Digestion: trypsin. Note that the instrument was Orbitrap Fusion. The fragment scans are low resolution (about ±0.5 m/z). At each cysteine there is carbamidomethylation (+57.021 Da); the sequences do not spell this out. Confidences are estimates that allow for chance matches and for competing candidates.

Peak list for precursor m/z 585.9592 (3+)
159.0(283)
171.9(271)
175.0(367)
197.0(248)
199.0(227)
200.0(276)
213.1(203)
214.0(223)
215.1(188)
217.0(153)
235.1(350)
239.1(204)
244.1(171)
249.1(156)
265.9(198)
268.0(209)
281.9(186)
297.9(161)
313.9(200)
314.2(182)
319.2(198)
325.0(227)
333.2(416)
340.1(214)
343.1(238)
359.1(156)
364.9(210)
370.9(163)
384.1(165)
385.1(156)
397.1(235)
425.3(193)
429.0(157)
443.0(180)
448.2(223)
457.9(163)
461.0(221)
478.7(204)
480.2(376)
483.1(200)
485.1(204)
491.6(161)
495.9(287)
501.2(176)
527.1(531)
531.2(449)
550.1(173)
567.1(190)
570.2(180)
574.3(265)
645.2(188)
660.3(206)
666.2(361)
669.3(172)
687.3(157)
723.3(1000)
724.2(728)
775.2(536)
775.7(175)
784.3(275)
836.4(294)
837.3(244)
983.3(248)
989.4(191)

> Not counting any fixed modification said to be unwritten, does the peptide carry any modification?
Yes, this peptide carries oxidation on M8.

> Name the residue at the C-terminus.
The residue is arginine (R).

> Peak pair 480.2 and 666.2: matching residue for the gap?
Here the gap is 186.0, a match for tryptophan (W) with its residue mass of 186.1.

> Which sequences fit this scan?
GNAAQALM[Oxidation]FLGWFASR - 0.99

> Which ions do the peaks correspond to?
immonium W (159.0), b2 (171.9), y1 (175.0), y3 (333.2), y4 (480.2), a6 (485.1), y5 (666.2), y6 (723.3), y7 (836.4)